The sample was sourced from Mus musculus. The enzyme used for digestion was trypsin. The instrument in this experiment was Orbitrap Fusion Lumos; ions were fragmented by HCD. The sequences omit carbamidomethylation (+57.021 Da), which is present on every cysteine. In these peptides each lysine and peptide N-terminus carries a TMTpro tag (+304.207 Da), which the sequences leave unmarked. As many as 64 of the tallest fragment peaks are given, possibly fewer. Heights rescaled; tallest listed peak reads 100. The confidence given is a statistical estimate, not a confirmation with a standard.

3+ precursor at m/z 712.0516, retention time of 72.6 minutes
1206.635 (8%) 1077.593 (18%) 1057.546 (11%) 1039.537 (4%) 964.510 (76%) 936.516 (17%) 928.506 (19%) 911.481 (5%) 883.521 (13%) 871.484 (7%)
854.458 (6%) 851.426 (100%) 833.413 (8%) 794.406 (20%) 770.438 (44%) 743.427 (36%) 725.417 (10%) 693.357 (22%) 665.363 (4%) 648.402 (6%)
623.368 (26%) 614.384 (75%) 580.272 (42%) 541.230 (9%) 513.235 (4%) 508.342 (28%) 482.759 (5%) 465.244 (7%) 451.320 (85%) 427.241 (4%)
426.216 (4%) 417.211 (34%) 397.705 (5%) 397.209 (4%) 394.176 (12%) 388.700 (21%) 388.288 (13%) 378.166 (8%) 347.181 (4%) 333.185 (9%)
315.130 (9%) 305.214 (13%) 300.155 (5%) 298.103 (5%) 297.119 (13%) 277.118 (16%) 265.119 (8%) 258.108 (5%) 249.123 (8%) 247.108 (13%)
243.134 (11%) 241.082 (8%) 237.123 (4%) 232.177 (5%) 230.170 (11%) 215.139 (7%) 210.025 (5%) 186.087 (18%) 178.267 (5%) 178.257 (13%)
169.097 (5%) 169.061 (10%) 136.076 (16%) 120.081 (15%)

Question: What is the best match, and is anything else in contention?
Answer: CDITGLIEGQEYK
Posterior probability: 0.99

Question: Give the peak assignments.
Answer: immonium Y (136.076); int(GQ) (186.087); int(IT) (215.139); int(IE) (243.134); int(QE) (258.108); int(EGQ-H2O) (297.119); int(IEG) (300.155); cleaved tag (305.214); int(EGQ) (315.130); y4-H2O(2+) (427.241); y1 (451.320); b1 (465.244); b2 (580.272); y2 (614.384); a3 (665.363); b3 (693.357); y3-H2O (725.417); y3 (743.427); b4 (794.406); b5-H2O (833.413); b5 (851.426); y4-NH3 (854.458); y4 (871.484); y5-NH3 (911.481); y5 (928.506); a6 (936.516); b6 (964.510); y6-H2O (1039.537); y6 (1057.546); b7 (1077.593); b8 (1206.635)

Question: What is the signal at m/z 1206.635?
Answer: Ion b8 is the peak at m/z 1206.635: the first 8 residues (CDITGLIE), charge 1+.

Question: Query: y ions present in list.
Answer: y1, y2, y3, y4, y5 and y6.